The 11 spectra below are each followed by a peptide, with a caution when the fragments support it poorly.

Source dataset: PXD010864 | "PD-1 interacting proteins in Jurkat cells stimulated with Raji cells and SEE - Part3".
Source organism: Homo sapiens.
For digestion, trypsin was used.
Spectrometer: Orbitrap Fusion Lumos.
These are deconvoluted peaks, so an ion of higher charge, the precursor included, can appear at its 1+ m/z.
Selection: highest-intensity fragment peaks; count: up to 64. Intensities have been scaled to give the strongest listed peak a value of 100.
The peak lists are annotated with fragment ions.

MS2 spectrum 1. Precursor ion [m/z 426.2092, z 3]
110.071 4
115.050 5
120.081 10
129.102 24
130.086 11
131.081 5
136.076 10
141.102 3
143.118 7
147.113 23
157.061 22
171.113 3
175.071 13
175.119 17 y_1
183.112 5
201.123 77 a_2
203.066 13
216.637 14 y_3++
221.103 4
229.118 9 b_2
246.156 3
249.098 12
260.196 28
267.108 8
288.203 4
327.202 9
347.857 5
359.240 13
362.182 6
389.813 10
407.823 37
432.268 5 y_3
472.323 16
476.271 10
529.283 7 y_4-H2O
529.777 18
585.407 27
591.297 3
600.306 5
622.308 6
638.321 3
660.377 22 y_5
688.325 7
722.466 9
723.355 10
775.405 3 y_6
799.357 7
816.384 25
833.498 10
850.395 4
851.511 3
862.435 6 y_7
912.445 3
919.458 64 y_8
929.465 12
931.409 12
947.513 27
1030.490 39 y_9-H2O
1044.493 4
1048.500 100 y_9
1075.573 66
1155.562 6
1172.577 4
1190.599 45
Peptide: DLEGSDIDTRR, 99%
Share of listed intensity explained: 36%; Cleavages seen: 7 of 10; Organism: Homo sapiens; Measured neutral mass: 1275.606 Da

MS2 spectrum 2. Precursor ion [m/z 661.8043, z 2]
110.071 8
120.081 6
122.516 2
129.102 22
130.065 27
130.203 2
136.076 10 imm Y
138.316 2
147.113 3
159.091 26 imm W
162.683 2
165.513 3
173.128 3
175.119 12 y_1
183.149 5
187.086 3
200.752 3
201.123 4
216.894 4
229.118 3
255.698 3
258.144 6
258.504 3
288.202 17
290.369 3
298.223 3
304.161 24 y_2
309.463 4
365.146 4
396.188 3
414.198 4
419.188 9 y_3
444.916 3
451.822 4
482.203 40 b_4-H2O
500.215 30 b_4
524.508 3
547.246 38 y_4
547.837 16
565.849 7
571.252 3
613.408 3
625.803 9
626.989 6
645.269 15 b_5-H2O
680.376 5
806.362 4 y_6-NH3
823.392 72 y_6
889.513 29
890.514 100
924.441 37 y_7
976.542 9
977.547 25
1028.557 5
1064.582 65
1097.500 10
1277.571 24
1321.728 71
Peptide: (pyro)-QTWTYLQDER, 99%
Share of listed intensity explained: 36%; Cleavages seen: 6 of 9; Organism: Homo sapiens; Measured neutral mass: 1321.594 Da

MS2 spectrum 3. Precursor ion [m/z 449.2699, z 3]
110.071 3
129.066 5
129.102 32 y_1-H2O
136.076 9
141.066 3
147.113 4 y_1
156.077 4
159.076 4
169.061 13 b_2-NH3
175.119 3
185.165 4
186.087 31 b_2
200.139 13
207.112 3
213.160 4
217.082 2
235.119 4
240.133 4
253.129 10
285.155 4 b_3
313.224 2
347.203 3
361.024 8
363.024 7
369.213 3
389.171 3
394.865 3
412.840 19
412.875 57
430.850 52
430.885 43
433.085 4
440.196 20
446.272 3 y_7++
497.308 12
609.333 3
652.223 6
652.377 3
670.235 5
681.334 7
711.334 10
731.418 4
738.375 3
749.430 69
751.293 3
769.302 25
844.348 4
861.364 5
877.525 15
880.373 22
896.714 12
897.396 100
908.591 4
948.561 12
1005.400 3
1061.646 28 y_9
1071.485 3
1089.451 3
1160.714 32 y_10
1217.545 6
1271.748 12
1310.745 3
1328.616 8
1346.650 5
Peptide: ANVGLNLKFNKK, 90%
Share of listed intensity explained: 18%; Cleavages seen: 4 of 11; Organism: Homo sapiens; Measured neutral mass: 1344.788 Da

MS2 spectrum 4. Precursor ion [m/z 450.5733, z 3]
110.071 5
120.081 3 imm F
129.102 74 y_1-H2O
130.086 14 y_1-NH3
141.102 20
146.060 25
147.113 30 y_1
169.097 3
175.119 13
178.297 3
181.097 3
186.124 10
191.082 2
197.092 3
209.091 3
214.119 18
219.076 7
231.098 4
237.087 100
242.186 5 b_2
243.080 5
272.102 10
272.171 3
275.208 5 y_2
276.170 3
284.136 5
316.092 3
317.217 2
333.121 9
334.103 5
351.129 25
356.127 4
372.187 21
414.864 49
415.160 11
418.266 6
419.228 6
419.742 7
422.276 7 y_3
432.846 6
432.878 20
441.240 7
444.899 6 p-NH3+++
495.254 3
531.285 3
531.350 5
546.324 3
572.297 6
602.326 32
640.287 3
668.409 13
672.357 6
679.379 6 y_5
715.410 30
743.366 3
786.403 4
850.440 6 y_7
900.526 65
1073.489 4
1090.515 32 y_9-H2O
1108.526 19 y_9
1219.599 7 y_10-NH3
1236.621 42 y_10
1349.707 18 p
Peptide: LKEEGNEQFKK, 99%
Share of listed intensity explained: 31%; Cleavages seen: 7 of 10; Organism: Homo sapiens; Measured neutral mass: 1348.698 Da

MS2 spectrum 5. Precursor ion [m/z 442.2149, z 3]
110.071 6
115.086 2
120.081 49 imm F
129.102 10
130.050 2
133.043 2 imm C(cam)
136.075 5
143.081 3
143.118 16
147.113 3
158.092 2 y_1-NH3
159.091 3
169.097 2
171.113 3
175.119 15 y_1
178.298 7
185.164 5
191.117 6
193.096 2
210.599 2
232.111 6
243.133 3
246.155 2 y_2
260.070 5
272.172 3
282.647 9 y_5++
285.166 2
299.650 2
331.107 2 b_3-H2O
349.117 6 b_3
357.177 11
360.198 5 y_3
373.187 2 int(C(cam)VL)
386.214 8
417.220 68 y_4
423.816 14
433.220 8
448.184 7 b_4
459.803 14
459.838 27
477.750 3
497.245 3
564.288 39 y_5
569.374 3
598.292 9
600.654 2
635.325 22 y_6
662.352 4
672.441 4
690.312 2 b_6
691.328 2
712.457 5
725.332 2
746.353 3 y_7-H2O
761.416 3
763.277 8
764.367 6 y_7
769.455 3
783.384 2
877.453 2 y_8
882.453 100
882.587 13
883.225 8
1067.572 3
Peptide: STC(cam)VLEAFGNAR, 99%
Share of listed intensity explained: 40%; Cleavages seen: 9 of 11; Organism: Homo sapiens; Measured neutral mass: 1323.623 Da

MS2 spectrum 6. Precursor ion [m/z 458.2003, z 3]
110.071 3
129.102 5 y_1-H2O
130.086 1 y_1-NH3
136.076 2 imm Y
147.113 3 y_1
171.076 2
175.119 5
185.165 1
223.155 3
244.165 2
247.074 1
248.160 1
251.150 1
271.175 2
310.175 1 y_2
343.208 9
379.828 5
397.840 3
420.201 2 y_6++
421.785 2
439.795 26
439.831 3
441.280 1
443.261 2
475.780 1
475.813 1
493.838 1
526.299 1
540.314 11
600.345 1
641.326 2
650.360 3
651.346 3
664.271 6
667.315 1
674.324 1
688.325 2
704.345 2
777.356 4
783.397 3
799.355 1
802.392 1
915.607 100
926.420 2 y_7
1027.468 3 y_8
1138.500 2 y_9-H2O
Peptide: ESETSREDEYK, 90%
Share of listed intensity explained: 9%; Cleavages seen: 5 of 10; Organism: Homo sapiens; Measured neutral mass: 1371.579 Da

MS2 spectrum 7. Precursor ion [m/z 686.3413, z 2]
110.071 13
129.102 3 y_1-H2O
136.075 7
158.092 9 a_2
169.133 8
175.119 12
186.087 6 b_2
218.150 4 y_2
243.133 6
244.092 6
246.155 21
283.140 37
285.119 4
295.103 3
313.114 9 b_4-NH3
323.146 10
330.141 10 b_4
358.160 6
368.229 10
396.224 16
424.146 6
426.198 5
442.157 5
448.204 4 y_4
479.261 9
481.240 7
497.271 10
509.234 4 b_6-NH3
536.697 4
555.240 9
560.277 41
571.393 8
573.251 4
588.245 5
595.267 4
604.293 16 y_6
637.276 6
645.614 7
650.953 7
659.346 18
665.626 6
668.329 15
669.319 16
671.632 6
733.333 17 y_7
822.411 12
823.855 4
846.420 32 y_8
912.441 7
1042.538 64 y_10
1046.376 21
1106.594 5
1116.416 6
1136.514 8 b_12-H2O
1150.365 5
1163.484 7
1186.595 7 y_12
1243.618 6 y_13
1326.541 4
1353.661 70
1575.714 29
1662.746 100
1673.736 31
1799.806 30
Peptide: QGGSPVIEGVDDAK, 99%
Share of listed intensity explained: 22%; Cleavages seen: 8 of 13; Organism: Homo sapiens; Measured neutral mass: 1370.668 Da

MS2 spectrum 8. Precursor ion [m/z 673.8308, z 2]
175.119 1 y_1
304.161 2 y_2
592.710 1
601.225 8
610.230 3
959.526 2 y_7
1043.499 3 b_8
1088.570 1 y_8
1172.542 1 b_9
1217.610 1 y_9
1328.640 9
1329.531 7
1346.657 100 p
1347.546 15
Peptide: EEELRKEEER, 90%
Share of listed intensity explained: 72%; Cleavages seen: 5 of 9; Organism: Homo sapiens; Measured neutral mass: 1345.647 Da

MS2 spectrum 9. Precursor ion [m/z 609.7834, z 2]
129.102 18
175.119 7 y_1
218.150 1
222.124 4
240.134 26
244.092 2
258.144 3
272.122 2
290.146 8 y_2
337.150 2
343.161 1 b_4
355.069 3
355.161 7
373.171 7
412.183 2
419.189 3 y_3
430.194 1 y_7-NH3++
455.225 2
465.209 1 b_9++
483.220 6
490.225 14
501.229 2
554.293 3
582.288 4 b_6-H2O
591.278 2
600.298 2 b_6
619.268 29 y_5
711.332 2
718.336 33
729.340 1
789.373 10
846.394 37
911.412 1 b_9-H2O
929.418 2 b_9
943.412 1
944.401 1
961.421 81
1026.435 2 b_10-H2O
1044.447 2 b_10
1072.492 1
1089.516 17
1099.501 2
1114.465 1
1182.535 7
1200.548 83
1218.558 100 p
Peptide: ASSPEKAEEDR, 60% or ASSPEKEAEDR, 30%
The peaks leave doubt about the order of one residue pair.
Measured neutral mass: 1217.552 Da

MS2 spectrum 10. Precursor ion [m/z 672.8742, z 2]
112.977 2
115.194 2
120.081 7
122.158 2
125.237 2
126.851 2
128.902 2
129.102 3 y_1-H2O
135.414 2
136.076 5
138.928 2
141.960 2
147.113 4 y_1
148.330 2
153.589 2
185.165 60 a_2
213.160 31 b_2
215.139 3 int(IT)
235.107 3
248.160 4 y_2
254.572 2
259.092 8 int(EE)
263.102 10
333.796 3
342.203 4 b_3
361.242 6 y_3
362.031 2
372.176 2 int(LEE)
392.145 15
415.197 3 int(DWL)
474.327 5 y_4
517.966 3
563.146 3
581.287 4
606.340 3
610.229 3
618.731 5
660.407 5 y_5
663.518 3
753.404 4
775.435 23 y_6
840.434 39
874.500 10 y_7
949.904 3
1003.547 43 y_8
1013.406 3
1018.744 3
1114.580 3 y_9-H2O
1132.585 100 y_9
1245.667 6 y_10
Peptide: VLEEVDWLITK, 99%
Share of listed intensity explained: 69%; Cleavages seen: 10 of 10; Organism: Homo sapiens; Measured neutral mass: 1343.734 Da

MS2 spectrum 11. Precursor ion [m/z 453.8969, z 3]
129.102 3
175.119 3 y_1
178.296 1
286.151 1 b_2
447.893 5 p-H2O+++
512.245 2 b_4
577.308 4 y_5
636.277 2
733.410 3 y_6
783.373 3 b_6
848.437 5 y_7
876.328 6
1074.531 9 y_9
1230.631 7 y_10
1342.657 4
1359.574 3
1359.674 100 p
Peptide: ERPEDRPAFSR, 99%
Share of listed intensity explained: 88%; Cleavages seen: 6 of 10; Organism: Homo sapiens; Measured neutral mass: 1358.669 Da